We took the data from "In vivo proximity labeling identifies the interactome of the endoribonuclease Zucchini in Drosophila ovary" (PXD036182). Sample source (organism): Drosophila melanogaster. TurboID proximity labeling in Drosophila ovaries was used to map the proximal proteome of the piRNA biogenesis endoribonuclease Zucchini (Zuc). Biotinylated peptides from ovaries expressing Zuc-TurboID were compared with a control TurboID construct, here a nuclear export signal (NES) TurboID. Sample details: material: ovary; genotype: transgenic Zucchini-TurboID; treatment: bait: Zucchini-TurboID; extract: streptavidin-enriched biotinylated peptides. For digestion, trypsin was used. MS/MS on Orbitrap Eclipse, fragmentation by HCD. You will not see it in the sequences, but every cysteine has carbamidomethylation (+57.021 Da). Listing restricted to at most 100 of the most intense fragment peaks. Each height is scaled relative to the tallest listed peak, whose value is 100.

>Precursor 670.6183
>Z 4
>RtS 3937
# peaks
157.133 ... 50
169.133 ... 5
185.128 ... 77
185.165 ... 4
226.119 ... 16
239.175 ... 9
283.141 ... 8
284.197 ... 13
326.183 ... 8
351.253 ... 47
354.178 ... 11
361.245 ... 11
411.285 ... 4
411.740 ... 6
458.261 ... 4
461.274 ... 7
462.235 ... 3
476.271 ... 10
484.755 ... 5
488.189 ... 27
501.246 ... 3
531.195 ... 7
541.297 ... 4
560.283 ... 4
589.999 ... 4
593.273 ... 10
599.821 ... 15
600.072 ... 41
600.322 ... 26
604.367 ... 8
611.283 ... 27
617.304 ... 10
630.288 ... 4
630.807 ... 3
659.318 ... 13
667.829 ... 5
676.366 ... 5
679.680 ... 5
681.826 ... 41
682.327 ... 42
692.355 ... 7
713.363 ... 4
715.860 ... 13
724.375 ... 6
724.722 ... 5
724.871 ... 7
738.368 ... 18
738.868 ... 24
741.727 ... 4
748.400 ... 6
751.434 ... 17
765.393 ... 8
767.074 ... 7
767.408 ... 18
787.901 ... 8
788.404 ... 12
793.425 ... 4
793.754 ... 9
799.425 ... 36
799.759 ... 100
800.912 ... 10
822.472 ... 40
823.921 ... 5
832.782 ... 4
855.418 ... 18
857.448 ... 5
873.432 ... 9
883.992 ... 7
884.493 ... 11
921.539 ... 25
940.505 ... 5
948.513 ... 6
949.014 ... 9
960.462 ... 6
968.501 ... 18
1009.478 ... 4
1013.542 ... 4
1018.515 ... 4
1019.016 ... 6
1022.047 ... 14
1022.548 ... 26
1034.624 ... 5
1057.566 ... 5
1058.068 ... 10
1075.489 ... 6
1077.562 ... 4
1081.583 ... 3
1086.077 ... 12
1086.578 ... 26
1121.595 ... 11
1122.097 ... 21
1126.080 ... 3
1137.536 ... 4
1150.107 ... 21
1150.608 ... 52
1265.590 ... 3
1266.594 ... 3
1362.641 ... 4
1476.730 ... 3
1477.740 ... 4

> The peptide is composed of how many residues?
Residue count: 25.

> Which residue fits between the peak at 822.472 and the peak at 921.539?
The gap amounts to 99.067; the matching residue is valine (V) at residue mass 99.068.

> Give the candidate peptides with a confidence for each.
ALVPGAGAFEVRAYNELVAFKDTIK (confidence 0.99)

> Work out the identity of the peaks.
a2 at 157.13; b2 at 185.13; int(PGA) at 226.12; int(PGAG) at 283.14; b3 at 284.20; int(PGAGA) at 354.18; y3 at 361.25; y7^2+ at 411.74; y4-18 at 458.26; y8^2+ at 461.27; int(AFKD) at 462.24; y4 at 476.27; int(PGAGAF) at 501.25; y22^4+ at 599.82; y22^4+ iso1 at 600.07; y22^4+ iso2 at 600.32; y5 at 604.37; y6 at 751.43; y21^3+ at 767.07; y22^3+ at 799.43; y22^3+ iso1 at 799.76; y7 at 822.47; y15^2+ at 883.99; y15^2+ iso1 at 884.49; y8 at 921.54; y16^2+ at 948.51; y16^2+ iso1 at 949.01; y17-17^2+ at 1013.54; y17^2+ at 1022.05; y17^2+ iso1 at 1022.55; y9 at 1034.62; y18^2+ at 1057.57; y18^2+ iso1 at 1058.07; y19-17^2+ at 1077.56; y19^2+ at 1086.08; y19^2+ iso1 at 1086.58; y20^2+ at 1121.60; y20^2+ iso1 at 1122.10; y21^2+ at 1150.11; y21^2+ iso1 at 1150.61
Probable second peptide in the scan: MRYVAAYLLAVLGGKDSPANSDLEK [z=4] - b6 at 692.36; b7 at 855.42; y8 at 873.43; y9 at 960.46; b8 at 968.50; y10 at 1075.49; b9 at 1081.58